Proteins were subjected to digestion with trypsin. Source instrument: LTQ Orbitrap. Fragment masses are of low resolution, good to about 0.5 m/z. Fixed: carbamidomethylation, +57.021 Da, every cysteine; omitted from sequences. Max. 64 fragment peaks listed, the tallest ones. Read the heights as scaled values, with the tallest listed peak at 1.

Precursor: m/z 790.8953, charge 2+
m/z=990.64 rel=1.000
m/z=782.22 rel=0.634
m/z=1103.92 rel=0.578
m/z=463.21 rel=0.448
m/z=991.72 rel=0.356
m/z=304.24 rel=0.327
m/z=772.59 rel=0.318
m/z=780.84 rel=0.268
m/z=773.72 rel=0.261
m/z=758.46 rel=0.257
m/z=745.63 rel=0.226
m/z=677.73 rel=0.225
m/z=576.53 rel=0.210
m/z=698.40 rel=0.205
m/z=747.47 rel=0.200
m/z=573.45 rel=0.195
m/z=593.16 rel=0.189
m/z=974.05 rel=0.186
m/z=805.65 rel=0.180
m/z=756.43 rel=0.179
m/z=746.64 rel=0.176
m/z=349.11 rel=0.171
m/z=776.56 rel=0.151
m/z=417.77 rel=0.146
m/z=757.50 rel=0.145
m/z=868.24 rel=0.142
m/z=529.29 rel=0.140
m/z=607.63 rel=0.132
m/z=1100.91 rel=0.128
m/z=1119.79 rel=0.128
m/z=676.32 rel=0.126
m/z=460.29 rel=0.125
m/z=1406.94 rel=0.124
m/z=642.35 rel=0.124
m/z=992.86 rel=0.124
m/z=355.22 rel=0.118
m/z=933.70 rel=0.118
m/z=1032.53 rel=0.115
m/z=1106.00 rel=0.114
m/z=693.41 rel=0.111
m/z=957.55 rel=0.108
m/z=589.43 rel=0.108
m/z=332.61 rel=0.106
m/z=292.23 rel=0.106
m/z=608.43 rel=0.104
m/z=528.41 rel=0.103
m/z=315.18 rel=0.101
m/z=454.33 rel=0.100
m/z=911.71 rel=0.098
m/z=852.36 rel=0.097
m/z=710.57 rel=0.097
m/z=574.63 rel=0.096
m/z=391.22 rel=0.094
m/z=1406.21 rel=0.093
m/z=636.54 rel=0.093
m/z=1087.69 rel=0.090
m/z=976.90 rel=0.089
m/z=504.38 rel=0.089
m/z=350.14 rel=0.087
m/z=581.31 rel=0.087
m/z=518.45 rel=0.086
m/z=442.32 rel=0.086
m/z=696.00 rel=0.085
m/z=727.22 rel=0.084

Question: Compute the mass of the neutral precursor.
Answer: 1579.776 Da, calculated as (m/z − 1.00728) × 2.

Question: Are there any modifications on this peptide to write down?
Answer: No, there is none to report.

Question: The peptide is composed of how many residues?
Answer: 13 residues in total.

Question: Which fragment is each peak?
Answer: y3 +CKR (463.21); y4 +L (576.53); y5 +T (677.73); y6 +Q (805.65); y7 +Q (933.70); y8 +G (990.64); y9 +L (1103.92); b7 (776.56); b12 (1406.94); b4-H2O (460.29); b5-H2O (573.45); b7-H2O (758.46); parent-H2O^2 (782.22); b5-H2O M+1 (574.63); y8 M+1 (991.72)

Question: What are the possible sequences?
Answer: EGYQLGQQTLCKR
Estimated probability: 99%
Close rivals: -

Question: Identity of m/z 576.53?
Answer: At m/z 576.53: y4, corresponding to the last 4 residues (LCKR), charge 1+.

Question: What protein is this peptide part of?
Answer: Probable helicase senataxin (Setx, A2AKX3), residues 545 to 557.

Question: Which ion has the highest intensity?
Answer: The ion y8 accounts for m/z 990.64: the last 8 residues (GQQTLCKR), charge 1+.

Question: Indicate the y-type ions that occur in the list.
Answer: y3, y4, y5, y6, y7, y8 and y9.